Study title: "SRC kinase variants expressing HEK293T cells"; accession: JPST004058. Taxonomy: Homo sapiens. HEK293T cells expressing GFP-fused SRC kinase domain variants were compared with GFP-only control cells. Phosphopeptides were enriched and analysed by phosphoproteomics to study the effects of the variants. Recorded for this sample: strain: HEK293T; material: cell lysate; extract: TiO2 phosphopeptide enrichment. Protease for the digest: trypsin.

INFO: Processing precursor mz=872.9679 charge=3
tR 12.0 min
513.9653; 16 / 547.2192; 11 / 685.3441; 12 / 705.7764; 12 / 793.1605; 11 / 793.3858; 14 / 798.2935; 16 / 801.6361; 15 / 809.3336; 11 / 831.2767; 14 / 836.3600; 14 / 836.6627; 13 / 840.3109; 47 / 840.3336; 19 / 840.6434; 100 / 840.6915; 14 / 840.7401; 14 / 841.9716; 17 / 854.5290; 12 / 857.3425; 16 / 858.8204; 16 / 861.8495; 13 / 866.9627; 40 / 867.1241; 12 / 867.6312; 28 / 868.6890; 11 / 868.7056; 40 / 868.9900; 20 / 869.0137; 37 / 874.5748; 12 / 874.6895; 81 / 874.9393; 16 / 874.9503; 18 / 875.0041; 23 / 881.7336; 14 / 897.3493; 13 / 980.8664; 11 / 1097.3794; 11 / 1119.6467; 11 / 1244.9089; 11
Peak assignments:
858.8204	y13 2+
980.8664	y15 2+ +ED
1244.9089	y19 2+
840.3109	p-H3PO4 3+
866.9627	p-H2O 3+
840.6434	p-H3PO4 3+ isotope
First choice: KMS(+79.97)DDEDDDEEEY(+79.97)GKEEHEK 0.60